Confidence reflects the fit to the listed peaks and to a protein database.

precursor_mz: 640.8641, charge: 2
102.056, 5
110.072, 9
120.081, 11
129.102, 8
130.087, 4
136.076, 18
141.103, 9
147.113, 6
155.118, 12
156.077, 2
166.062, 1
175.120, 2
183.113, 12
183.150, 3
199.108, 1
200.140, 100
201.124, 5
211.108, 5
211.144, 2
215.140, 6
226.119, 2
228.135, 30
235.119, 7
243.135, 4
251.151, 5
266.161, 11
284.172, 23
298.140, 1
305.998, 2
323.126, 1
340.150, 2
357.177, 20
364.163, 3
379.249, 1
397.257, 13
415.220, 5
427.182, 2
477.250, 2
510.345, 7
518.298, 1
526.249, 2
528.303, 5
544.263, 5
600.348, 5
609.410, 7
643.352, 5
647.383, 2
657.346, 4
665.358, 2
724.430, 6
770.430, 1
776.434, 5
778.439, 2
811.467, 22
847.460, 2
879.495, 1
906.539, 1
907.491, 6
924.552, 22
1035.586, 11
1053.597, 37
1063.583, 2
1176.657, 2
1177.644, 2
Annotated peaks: 147.113 is y1 | 284.172 is y2 | 397.257 is y3 | 510.345 is y4 | 609.410 is y5 | 724.430 is y6 | 811.467 is y7 | 924.552 is y8 | 1053.597 is y9 | 228.135 is b2 | 357.177 is b3 | 129.102 is y1-H2O | 130.087 is y1-NH3 | 266.161 is y2-H2O | 906.539 is y8-H2O | 1035.586 is y9-H2O | 518.298 is y9-H2O 2+ | 211.108 is b2-NH3 | 340.150 is b3-NH3 | 200.140 is a2 | 183.113 is int. LS-H2O | 201.124 is int. LS | 215.140 is int. IE-CO | 243.135 is int. IE | 251.151 is int. LH | 415.220 is int. LSDV | 102.056 is imm. E | 110.072 is imm. H
Potential peptides:
* NIELSDVILHK | 0.99
Modifications: none | Chemical formula: C57H97N15O18 | Species: Clostridioides difficile

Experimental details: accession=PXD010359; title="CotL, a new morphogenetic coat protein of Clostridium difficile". Derived from Clostridioides difficile 630. Proteolysis: trypsin. The fragmentation method was HCD, and the measurements were made on Q Exactive HF.